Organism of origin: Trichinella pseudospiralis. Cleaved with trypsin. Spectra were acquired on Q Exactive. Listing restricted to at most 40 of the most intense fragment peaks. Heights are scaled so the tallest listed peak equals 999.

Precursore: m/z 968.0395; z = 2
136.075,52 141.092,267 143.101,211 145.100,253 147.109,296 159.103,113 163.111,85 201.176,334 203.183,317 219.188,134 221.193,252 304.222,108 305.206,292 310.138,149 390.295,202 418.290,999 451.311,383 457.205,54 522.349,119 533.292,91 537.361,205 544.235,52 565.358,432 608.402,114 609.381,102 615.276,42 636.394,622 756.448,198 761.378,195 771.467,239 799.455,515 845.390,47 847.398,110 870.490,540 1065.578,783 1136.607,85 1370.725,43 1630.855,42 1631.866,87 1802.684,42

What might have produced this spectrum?
[+304.2054]-LFAYAPPDFSAK[+304.2054], almost certain

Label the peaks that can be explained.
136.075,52[immonium Y] 141.092,267[?] 143.101,211[?] 145.100,253[?] 147.109,296[?] 159.103,113[?] 163.111,85[?] 201.176,334[?] 203.183,317[?] 219.188,134[?] 221.193,252[?] 304.222,108[?] 305.206,292[?] 310.138,149[internal-PPD] 390.295,202[a1] 418.290,999[b1] 451.311,383[y1] 457.205,54[internal-PPDF] 522.349,119[y2] 533.292,91[y7²⁺] 537.361,205[a2] 544.235,52[internal-PPDFS] 565.358,432[b2] 608.402,114[a3] 609.381,102[y3] 615.276,42[?] 636.394,622[b3] 756.448,198[y4] 761.378,195[?] 771.467,239[?] 799.455,515[b4] 845.390,47[?] 847.398,110[?] 870.490,540[b5] 1065.578,783[y7] 1136.607,85[y8] 1370.725,43[y10] 1630.855,42[?] 1631.866,87[?] 1802.684,42[?]

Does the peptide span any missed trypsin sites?
No missed cleavages.

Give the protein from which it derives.
ADP-ribose pyrophosphatase, mitochondrial (NUDT9, A0A0V1FPS7), residues 1085 to 1096.

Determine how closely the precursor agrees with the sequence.
We calculate m/z 968.0454, so the error is -6.1 ppm.

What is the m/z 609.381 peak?
The ion observed at m/z 609.381 is y3. It represents the last 3 residues (SAK), charge 1+.